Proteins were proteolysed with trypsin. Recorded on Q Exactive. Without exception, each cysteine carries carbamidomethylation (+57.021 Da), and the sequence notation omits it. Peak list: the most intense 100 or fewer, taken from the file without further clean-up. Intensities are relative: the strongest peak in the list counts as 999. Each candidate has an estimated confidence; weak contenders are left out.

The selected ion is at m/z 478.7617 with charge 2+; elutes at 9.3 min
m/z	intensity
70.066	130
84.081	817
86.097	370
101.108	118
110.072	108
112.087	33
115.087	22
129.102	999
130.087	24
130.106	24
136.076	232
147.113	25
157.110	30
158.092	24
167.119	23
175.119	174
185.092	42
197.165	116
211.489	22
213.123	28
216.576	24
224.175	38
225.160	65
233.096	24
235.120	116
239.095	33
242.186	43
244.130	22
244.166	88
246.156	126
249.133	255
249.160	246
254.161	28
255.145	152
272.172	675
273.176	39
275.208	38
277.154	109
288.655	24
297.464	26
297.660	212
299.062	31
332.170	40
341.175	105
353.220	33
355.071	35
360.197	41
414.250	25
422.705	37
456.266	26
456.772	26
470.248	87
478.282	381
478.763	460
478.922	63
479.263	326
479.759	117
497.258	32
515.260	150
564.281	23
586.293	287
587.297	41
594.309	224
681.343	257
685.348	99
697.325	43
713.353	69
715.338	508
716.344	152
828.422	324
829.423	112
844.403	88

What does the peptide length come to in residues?
Residue count: 9.

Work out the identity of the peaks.
175.119 y1
272.172 y2
515.260 y5
586.293 y6
715.338 y7
828.422 y8
242.186 b2
685.348 b7
157.110 y1-H2O
158.092 y1-NH3
254.161 y2-H2O
255.145 y2-NH3
697.325 y7-H2O
224.175 b2-H2O
225.160 b2-NH3
353.220 b3-H2O
213.123 b4-NH3^2+
101.108 a1
470.248 precursor-NH3^2+
478.763 precursor^2+
70.066 imm. P
84.081 imm. K-NH3
86.097 imm. L/I
112.087 imm. R-NH3
273.176 y2 isotope
479.263 precursor^2+ isotope
587.297 y6 isotope
716.344 y7 isotope
829.423 y8 isotope

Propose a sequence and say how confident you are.
KLEAGGEPR (confidence 99%)
Apparently also in the isolation window: IYSPHGQR (2+, m/z 479.25): b2 277.154, y3 360.197, y4 497.258, y5 594.309, y6 681.343, y7 844.403